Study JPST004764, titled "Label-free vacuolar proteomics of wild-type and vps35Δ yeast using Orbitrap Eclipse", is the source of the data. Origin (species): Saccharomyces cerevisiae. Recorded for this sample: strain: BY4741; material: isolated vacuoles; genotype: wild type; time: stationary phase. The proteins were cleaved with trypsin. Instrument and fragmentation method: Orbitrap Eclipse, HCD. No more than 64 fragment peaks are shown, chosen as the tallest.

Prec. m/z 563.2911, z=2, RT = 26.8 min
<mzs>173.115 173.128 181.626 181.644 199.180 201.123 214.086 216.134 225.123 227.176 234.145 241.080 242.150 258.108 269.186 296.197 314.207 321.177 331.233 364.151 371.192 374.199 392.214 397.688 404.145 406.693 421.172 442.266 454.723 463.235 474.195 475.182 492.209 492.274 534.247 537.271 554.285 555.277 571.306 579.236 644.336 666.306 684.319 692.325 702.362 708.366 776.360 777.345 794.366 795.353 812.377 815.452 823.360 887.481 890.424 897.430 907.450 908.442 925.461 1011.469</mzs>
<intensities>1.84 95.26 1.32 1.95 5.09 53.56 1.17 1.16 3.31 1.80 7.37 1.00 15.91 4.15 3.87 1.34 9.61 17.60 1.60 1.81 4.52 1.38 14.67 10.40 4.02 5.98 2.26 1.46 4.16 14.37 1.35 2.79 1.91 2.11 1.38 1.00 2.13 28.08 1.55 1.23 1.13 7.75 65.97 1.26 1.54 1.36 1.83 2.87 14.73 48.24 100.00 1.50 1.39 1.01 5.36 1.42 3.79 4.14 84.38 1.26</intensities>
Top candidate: SLIQEYASSK, high, 99%
Modifications: none; Elemental formula: C49H80N12O18; Mass error: -3.3 ppm; Intensity explained: 93%
Peak identities: a2 at 173.128 | internal-LI-CO at 199.180 | b2 at 201.123 | y2-H2O at 216.134 | internal-LI at 227.176 | y2 at 234.145 | internal-IQ at 242.150 | internal-QE at 258.108 | b3-H2O at 296.197 | b3 at 314.207 | y3 at 321.177 | internal-EYA at 364.151 | internal-IQE at 371.192 | y4-H2O at 374.199 | y4 at 392.214 | y7-H2O²⁺ at 397.688 | y7²⁺ at 406.693 | internal-QEY at 421.172 | b4 at 442.266 | y8-NH3²⁺ at 454.723 | y8²⁺ at 463.235 | internal-QEYA at 492.209 | y5-H2O at 537.271 | precursor-H2O²⁺ at 554.285 | y5 at 555.277 | b5 at 571.306 | y6-H2O at 666.306 | y6 at 684.319 | y7-H2O at 794.366 | y7-NH3 at 795.353 | y7 at 812.377 | y8-H2O at 907.450 | y8-NH3 at 908.442 | y8 at 925.461